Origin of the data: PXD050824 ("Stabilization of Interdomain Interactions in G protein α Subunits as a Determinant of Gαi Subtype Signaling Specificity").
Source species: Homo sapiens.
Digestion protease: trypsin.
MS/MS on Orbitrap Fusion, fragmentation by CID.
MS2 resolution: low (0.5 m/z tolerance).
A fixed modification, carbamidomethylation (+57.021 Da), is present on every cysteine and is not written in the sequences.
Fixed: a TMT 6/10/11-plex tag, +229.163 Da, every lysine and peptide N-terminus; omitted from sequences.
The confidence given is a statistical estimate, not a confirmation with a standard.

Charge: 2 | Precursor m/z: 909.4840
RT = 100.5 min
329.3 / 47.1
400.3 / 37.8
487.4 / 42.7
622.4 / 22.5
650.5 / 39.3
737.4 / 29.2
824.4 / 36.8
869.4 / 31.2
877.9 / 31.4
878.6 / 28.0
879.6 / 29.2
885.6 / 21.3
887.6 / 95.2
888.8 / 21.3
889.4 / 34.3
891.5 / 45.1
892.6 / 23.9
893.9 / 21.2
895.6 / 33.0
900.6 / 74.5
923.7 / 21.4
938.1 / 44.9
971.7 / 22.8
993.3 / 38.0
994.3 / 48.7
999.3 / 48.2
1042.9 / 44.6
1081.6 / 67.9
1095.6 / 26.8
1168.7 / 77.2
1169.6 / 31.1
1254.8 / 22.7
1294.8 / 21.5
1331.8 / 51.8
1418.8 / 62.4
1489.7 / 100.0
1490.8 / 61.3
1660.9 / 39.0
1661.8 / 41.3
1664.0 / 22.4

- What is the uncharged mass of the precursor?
  1816.953 Da. Working: subtract the proton mass 1.00728 from the m/z, then multiply by 2.

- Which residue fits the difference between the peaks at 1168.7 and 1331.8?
  It works out to 163.1, which fits tyrosine (Y) (residue mass 163.1).

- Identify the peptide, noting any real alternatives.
  VASYSGTVTQATFTR
Confidence: 99%
Competing matches: none close

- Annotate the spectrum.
  1489.7: y14, 1168.7: y11, 900.6: precursor-H2O 2+, 1081.6: y10, 1418.8: y13, 1490.8: y14 13C, 1331.8: y12, 329.3: b1, 487.4: b3, 650.5: b4, 400.3: b2, 824.4: y7, 895.6: b7, 1169.6: y11 13C, 737.4: b5, 1095.6: b9, 622.4: a4, 1294.8: b11, 923.7: y8

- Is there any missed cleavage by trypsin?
  None were missed.

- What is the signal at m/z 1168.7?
  m/z: 1168.7 | Ion: y11 | Description: the last 11 residues (SGTVTQATFTR), charge 1+